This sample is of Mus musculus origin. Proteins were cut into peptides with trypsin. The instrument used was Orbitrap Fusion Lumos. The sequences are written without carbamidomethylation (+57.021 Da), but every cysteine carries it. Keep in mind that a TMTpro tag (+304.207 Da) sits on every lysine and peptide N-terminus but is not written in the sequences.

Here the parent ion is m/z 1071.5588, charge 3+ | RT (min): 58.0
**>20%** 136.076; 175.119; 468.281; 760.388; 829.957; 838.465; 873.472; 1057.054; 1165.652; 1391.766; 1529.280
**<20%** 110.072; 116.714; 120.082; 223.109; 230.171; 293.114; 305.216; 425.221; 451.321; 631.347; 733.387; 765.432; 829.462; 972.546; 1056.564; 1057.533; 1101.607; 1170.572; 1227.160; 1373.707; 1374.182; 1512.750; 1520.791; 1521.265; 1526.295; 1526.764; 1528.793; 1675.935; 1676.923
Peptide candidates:
1. YYELVESYADQRPESSLLNLISYR (prob. 0.90)
Formula: C139[13C]7H223N33[15N]2O46
Calculated mass: 3211.6362 Da
Error: +5.7 ppm
Backbone bonds with an ion: 12 of 23
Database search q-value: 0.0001
Source protein: Tuberin (Tsc2, Q61037)
Protein positions: 407-430
Protein's organism: Mus musculus
Residues the ladder does not order: S7-D10, Q11-R12, P13-E14, S15-L18, N19-I21, S22-Y23
Ion assignments: y(14)++ (838.47), y(12) (1391.77), y(1) (175.12), b(4) (873.47), b(1) (468.28), b(3) (760.39), y(14)-NH3++ (829.96), y(10) (1165.65), immonium Y (136.08), cleaved tag (305.22), y(14)-H2O++ (829.46), y(18)++ (1056.56), b(5) (972.55), y(6) (765.43), int(YE) (293.11), y(14) (1675.94), b(2) (631.35), y(21)++ (1227.16), y(3) (425.22)